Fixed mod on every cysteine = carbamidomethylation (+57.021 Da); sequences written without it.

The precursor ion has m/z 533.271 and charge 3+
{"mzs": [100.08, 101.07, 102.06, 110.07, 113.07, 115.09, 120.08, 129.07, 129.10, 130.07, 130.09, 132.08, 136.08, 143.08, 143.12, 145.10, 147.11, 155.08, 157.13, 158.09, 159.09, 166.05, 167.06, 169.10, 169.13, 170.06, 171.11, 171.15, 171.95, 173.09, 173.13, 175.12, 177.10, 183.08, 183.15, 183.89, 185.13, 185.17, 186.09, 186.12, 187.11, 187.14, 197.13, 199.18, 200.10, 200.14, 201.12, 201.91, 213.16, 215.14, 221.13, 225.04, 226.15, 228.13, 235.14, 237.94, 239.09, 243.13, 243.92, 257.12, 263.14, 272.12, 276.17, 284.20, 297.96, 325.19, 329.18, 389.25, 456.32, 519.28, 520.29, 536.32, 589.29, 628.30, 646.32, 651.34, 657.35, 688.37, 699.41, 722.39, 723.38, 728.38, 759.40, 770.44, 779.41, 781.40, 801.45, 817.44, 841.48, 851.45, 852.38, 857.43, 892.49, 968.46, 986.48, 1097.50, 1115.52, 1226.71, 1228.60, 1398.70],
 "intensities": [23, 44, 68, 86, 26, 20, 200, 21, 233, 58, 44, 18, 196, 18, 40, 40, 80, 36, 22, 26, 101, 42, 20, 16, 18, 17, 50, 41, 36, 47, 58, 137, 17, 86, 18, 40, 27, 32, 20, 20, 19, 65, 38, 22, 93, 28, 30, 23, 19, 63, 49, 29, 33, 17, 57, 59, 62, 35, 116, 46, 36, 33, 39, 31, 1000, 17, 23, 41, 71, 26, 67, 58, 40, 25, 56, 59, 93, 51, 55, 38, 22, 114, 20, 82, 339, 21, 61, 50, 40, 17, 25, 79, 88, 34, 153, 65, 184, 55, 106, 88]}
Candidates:
* AQGLLEEEAHMITR: 99%
Cleavages seen: 12 of 13
From protein: VIT family (Tb03.48K5.120, Q582S1)
Protein positions: 141-154
Protein's organism: Trypanosoma brucei
Fragment ions:
1115.52: y9
986.48: y8
175.12: y1
728.38: y6
1228.60: y10
657.35: y5
200.10: b2
1398.70: y12
110.07: H immonium
183.08: b2-17
857.43: y7
102.06: E immonium
520.29: y4
1097.50: y9-18
257.12: b3
101.07: Q immonium
389.25: y3
276.17: y2
968.46: y8-18
284.20: internal GLL
158.09: y1-17
329.18: y5(2+)
186.12: y3-18(2+)

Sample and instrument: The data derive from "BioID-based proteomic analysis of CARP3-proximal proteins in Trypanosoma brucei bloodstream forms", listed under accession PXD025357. In terms of species, the sample is from Trypanosoma brucei. The sample: material: cells; time: bloodstream form. Digestion enzyme: trypsin. Tandem mass spectra were obtained on Q Exactive. Note that fragments of known charge are reported as if singly charged.